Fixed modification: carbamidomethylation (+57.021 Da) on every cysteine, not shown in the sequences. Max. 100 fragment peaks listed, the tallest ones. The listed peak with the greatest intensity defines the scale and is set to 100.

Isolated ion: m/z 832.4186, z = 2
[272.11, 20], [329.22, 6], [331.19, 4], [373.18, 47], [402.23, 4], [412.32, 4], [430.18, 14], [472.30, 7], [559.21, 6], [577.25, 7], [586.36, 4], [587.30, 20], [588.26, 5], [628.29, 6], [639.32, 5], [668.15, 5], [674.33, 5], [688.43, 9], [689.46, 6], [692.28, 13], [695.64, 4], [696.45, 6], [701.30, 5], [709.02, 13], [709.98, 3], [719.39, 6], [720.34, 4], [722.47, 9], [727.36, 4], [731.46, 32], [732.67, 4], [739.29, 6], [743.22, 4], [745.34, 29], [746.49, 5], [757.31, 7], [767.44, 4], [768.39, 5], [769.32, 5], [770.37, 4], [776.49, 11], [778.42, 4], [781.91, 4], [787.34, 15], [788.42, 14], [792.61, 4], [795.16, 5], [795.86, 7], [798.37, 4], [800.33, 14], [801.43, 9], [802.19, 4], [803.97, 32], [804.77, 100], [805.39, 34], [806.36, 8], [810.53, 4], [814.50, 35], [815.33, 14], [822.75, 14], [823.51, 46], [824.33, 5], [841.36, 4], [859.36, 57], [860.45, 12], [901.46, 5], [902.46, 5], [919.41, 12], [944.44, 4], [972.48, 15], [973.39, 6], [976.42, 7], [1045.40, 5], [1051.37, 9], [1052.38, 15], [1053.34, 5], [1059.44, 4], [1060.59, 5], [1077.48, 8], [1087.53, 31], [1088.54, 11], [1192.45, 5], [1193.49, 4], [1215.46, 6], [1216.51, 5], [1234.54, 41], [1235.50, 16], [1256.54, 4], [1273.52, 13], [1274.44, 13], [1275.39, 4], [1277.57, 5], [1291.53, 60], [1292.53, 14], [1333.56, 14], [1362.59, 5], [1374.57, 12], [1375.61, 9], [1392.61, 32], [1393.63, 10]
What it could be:
  TTQVFDINGTDVTPR: 0.99
PTMs: none; Formula: C71H114N20O26; Precursor mass error: +0.8 ppm; Bonds covered: 13 of 14; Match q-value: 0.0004; Observed mass: 1662.823 Da; Residues whose order the peaks leave open: P14-R15
Assigned peaks:
  272.11 y2 +PR
  373.18 y3 +T
  472.30 y4 +V
  587.30 y5 +D
  688.43 y6 +T
  745.34 y7 +G
  859.36 y8 +N
  972.48 y9 +I
  1087.53 y10 +D
  1234.54 y11 +F
  1333.56 y12 +V
  731.46 y13^2+ +Q
  781.91 y14^2+ +T
  331.19 b3 +TTQ
  430.18 b4 +V
  577.25 b5 +F
  692.28 b6 +D
  805.39 b7 +I
  919.41 b8 +N
  976.42 b9 +G
  1077.48 b10 +T
  1192.45 b11 +D
  1291.53 b12 +V
  1392.61 b13 +T
  727.36 y7-H2O
  841.36 y8-H2O
  722.47 y13-H2O^2+
  412.32 b4-H2O
  559.21 b5-H2O
  674.33 b6-H2O
  787.34 b7-H2O
  901.46 b8-H2O
  902.46 b8-NH3
  1059.44 b10-H2O
  1273.52 b12-H2O
  1374.57 b13-H2O
  402.23 a4
  823.51 prec-H2O^2+
  588.26 y5 M+1
  746.49 y7 M+1
  806.36 b7 M+1
  860.45 y8 M+1
  973.39 y9 M+1
  1088.54 y10 M+1
  1193.49 b11 M+1
  1235.50 y11 M+1
  1292.53 b12 M+1
  1393.63 b13 M+1

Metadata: Sample details: run type: standard; material: synthetic tryptic peptide pool. MS/MS on Orbitrap Fusion ETD, fragmentation by CID. Fragment m/z values are accurate only to about 0.5. Material: synthetic peptides.